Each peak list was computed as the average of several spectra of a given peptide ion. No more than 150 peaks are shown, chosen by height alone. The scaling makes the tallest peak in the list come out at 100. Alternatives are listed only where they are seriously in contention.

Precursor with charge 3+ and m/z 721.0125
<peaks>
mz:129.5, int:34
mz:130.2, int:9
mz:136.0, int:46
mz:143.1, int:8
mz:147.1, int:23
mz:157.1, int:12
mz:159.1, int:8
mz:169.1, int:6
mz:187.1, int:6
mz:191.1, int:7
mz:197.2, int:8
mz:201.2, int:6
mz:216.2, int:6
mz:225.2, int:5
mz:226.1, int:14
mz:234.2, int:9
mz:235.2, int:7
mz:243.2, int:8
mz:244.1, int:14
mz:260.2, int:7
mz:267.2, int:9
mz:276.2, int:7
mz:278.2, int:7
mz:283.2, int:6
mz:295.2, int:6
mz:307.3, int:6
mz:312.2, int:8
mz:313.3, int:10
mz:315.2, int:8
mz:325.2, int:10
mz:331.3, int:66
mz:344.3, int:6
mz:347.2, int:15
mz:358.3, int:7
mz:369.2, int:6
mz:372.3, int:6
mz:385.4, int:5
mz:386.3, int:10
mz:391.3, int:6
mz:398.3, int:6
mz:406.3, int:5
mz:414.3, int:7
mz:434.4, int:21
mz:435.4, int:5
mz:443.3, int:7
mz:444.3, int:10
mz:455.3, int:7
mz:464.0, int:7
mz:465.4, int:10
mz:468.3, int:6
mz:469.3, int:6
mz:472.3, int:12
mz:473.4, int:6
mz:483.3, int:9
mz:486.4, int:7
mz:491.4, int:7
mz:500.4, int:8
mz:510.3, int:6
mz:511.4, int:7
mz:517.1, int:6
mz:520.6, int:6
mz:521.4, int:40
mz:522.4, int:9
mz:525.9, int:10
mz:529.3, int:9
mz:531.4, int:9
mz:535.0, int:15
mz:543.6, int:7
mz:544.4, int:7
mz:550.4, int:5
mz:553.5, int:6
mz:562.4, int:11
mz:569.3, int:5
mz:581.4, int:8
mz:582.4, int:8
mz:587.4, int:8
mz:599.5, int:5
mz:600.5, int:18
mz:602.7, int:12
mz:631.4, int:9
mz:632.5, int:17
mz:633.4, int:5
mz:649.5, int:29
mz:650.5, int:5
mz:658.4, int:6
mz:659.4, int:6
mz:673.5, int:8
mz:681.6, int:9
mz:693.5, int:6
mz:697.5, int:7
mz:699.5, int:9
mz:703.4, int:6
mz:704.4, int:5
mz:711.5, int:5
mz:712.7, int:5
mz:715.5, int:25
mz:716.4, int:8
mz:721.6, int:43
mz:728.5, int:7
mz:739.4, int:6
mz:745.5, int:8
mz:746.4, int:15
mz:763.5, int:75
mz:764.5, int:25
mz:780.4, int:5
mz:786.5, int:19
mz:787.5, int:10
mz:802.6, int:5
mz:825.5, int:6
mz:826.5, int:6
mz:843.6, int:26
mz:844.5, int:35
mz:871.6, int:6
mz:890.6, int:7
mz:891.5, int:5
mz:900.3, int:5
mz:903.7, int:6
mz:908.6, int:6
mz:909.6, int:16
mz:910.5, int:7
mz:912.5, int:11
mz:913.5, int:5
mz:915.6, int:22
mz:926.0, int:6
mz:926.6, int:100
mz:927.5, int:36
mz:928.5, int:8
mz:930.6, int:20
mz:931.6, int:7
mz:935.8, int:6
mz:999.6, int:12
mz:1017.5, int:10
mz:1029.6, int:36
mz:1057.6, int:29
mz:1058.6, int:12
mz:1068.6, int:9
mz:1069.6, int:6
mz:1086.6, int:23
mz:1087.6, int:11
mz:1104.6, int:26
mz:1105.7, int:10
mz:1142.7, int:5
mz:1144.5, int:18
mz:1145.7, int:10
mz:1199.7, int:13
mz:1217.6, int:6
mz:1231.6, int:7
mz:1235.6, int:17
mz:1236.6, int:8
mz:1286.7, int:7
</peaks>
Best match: KPVFQDAGSSSMYNQSSSLK [99%]
PTMs: none
Molecular formula: C92H145N25O33S
Monoisotopic mass: 2160.0157 Da
Intensity explained: 50%
Backbone bonds with an ion: 16 of 19
Residues whose order the peaks leave open: K1-F4
Identified fragments: 136.0 -> immonium Y, 147.1 -> y1, 260.2 -> y2, 307.3 -> b3-H2O, 325.2 -> b3 or y6 2+, 347.2 -> y3, 434.4 -> y4, 435.4 -> y4 iso1, 444.3 -> a4, 455.3 -> b4-NH3, 472.3 -> b4, 500.4 -> b10-H2O 2+, 521.4 -> y5, 522.4 -> y5 iso1, 600.5 -> b5, 631.4 -> y6-H2O, 632.5 -> y6-NH3, 633.4 -> y6-NH3 iso1, 649.5 -> y6, 650.5 -> y6 iso1, 715.5 -> b6, 716.4 -> b6 iso1, 745.5 -> y7-H2O, 746.4 -> y7-NH3, 763.5 -> y7, 764.5 -> y7 iso1, 786.5 -> b7, 787.5 -> b7 iso1, 825.5 -> b8-H2O, 826.5 -> b8-NH3, 843.6 -> b8, 909.6 -> y8-NH3, 910.5 -> y8-NH3 iso1, 912.5 -> b9-H2O, 913.5 -> b9-H2O iso1, 926.6 -> y8, 927.5 -> y8 iso1, 930.6 -> b9, 931.6 -> b9 iso1, 1057.6 -> y9, 1058.6 -> y9 iso1, 1086.6 -> b11-H2O, 1087.6 -> b11-H2O iso1, 1104.6 -> b11, 1105.7 -> b11 iso1, 1144.5 -> y10, 1145.7 -> y10 iso1, 1217.6 -> b12-H2O, 1231.6 -> y11, 1235.6 -> b12, 1236.6 -> b12 iso1

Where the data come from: This one is from Zea mays. Ion dissociation was performed by HCD. Fragments were measured at unit resolution, so match them within 0.5 m/z.